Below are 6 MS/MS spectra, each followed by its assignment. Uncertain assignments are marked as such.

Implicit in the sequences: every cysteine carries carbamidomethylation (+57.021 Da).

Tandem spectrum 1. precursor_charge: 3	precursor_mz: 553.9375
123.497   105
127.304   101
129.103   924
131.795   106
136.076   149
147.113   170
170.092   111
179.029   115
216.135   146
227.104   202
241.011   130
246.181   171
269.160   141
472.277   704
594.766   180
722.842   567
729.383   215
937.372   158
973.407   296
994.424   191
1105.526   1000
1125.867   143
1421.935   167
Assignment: SKAATAHYENDPEVK (probable, 90%)
Mods: none
Peak identities: 129.10 (y1-H2O); 136.08 (immonium Y); 147.11 (y1); 216.14 (b2); 246.18 (y2); 269.16 (b3-H2O); 472.28 (y4); 594.77 (b11++); 722.84 (y13++)

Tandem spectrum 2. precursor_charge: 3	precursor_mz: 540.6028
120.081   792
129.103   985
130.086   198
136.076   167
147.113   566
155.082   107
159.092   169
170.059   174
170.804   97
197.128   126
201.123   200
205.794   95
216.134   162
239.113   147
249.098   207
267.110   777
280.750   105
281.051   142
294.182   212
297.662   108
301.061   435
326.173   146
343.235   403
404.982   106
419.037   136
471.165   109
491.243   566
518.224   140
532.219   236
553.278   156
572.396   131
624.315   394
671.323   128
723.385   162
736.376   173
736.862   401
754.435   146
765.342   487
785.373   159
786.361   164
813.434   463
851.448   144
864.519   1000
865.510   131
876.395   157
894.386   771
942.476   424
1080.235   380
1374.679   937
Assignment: no peptide assigned

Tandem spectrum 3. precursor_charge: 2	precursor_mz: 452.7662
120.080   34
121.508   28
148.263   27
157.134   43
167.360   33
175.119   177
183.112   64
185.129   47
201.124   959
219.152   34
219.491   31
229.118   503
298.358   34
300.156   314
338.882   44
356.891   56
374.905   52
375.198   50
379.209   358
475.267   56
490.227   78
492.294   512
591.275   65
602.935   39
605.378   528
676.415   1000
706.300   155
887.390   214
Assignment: DLALLGFR (probable, 90%)
Mods: none
Peak identities: 120.08 (immonium F); 157.13 (internal LA-CO); 175.12 (y1); 185.13 (internal LA); 201.12 (a2); 229.12 (b2); 300.16 (b3); 379.21 (y3); 475.27 (y4-NH3); 492.29 (y4); 605.38 (y5); 676.42 (y6)

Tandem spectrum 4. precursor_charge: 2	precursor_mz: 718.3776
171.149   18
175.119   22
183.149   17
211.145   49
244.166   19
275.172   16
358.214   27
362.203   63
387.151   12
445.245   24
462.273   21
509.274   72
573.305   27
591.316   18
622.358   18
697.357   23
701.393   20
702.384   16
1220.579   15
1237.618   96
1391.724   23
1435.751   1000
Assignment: unidentified

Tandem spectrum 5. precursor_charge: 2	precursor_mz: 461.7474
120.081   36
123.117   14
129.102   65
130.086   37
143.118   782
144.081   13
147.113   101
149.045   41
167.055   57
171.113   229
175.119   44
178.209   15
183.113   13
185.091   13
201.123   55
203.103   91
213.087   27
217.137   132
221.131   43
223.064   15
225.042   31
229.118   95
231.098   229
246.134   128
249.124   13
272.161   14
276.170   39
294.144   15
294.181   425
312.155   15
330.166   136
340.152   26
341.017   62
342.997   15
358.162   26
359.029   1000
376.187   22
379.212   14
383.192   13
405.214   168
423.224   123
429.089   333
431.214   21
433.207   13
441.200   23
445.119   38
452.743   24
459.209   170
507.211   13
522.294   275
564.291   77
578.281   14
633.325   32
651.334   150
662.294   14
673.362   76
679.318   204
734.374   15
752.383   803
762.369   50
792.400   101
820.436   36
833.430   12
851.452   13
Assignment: no reliable match

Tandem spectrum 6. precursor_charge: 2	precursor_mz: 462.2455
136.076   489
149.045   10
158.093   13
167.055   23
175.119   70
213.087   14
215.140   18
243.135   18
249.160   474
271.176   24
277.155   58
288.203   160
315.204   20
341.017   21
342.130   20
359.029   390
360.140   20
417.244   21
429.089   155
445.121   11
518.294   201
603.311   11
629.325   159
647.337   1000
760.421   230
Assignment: YIETEIR (secure, 98%)
Mods: none
Peak identities: 136.08 (immonium Y); 158.09 (y1-NH3); 175.12 (y1); 215.14 (internal IE-CO); 243.14 (internal IE); 249.16 (a2); 271.18 (y2-NH3); 277.16 (b2); 288.20 (y2); 342.13 (internal ETE-H2O); 360.14 (internal ETE); 417.24 (y3); 518.29 (y4); 629.33 (y5-H2O); 647.34 (y5); 760.42 (y6)

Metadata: Species in the dataset: Spodoptera frugiperda and Trichoplusia ni. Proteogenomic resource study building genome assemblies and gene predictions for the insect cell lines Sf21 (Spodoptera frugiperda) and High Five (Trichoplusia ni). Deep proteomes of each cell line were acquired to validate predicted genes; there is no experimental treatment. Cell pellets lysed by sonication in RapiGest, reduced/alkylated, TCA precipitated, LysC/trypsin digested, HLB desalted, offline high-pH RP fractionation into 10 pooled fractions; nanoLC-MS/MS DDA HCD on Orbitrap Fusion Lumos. Enzyme used for proteolysis: trypsin. Fragment m/z values are singly charged equivalents where a charge could be assigned, and as recorded otherwise.